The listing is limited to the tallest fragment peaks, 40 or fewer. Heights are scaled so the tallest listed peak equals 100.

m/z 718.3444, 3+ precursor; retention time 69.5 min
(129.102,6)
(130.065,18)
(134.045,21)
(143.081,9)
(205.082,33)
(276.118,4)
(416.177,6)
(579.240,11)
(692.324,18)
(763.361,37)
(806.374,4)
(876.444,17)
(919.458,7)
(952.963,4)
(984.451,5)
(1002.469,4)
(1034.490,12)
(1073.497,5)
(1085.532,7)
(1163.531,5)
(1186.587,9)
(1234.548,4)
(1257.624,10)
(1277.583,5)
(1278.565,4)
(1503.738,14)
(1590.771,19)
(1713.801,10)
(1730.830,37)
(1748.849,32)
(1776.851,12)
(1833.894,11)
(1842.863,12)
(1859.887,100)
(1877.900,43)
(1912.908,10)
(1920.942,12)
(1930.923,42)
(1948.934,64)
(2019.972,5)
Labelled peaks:
y1+ 134.045
internal AA 143.081
y2+ 205.082
y3+ 276.118
b4+ 416.177
b5+ 579.240
b6+ 692.324
b7+ 763.361
y7+ 806.374
b8+ 876.444
y8+ 919.458
y9+ 1034.490
y10+ 1163.531
b11+ 1234.548
y11+ 1277.583
b13+ 1503.738
b14+ 1590.771
a15+ 1748.849
b15+ 1776.851
b16-H2O+ 1859.887
b16+ 1877.900
a17+ 1920.942
b17-H2O+ 1930.923
b17+ 1948.934
b18+ 2019.972
Best hit: DGKDYIALNEDLRSWTAAD [toss-up, 50%]; DGKDYLALNEDLRSWTAAD [toss-up, 50%]
Precursor neutral mass: 2152.011 Da

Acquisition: Organism: Homo sapiens. The sample: strain: C8166; material: T cell line cells; treatment: uninfected; extract: HLA class I-bound peptides (W6/32 immunoprecipitation). Protease digestion: not performed. These spectra were measured on Orbitrap Fusion Lumos.